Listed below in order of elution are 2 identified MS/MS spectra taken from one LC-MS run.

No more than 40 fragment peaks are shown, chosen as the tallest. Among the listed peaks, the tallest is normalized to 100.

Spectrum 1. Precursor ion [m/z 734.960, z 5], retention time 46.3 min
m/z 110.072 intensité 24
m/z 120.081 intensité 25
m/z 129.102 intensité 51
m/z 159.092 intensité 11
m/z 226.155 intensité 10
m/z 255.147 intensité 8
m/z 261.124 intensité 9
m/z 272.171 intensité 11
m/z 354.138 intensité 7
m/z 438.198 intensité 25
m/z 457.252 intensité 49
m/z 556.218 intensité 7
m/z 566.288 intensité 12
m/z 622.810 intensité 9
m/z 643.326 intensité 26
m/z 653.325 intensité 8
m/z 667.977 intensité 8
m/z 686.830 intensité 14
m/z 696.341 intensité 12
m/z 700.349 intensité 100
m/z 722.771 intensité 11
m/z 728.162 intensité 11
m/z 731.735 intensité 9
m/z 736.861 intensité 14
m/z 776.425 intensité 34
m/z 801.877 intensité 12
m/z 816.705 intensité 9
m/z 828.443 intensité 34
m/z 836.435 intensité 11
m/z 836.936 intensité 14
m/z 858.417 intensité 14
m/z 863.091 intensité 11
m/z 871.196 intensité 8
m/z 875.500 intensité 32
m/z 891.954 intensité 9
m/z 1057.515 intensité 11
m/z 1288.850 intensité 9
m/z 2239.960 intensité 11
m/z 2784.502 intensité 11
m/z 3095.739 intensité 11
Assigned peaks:
m/z 110.072: Imm-H
m/z 120.081: Imm-F
m/z 159.092: Imm-W
m/z 226.155: b2
m/z 255.147: y2-NH3
m/z 261.124: M[+15.9949]L internal
m/z 272.171: y2
m/z 354.138: TDH internal
m/z 438.198: PGPGE internal
m/z 457.252: y4
m/z 566.288: b6
m/z 643.326: y5
m/z 686.830: y11++
m/z 700.349: y6
m/z 776.425: b8
m/z 801.877: y13++
m/z 828.443: y7
m/z 836.435: b16++
m/z 836.936: b16++ 13C
m/z 858.417: y14++
m/z 875.500: b9
m/z 1057.515: y9
Proposed peptide: KPGPGEPLVFGKTFTDHM[+15.9949]LMVEWNDKGWGQPR (confidence 90%)
Elemental formula: C167H248N44O46S2
Calculated mass: 3669.7861 Da
Bond coverage: 14 of 31
From protein: Branched-chain-amino-acid aminotransferase, mitochondrial (BCAT2, O15382)
Neutral mass: 3669.764 Da
Order not shown by the fragments: K1-P2, G3-E6, P7-L8, F10-D16, H17-M18, M20-V21, E22-W23, N24-D25, G29-Q30, P31-R32

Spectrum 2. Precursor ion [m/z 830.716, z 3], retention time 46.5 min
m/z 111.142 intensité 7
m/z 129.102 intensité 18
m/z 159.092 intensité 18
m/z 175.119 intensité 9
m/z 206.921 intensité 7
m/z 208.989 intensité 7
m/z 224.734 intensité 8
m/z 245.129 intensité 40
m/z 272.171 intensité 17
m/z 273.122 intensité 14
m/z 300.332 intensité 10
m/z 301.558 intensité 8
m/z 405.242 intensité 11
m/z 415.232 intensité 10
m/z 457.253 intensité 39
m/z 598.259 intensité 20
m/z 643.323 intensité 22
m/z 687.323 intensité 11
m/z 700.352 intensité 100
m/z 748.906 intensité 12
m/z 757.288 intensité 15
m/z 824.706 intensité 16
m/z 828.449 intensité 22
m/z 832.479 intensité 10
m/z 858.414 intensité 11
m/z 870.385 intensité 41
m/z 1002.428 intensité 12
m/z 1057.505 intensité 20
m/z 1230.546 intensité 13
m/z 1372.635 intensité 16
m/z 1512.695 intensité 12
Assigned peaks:
m/z 159.092: Imm-W
m/z 175.119: y1
m/z 272.171: y2
m/z 273.122: b2-H2O
m/z 457.253: y4
m/z 643.323: y5
m/z 700.352: y6
m/z 757.288: b6-H2O
m/z 824.706: prec-H2O+++
m/z 828.449: y7
m/z 858.414: y14++
m/z 870.385: b7-H2O
m/z 1057.505: y9
m/z 1372.635: y11
Proposed peptide: [+42.0106]-TFTDHMLMVEWNDKGWGQPR (confidence 90%)
Elemental formula: C111H160N30O32S2
Calculated mass: 2489.1256 Da
Bond coverage: 9 of 19
From protein: Branched-chain-amino-acid aminotransferase, mitochondrial (BCAT2, O15382)
Neutral mass: 2489.126 Da
Order not shown by the fragments: T1-M6, L7-V9, E10-W11, N12-D13, G17-Q18

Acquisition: Taxon: Homo sapiens. Digestion was done with trypsin. Fragmentation type: HCD.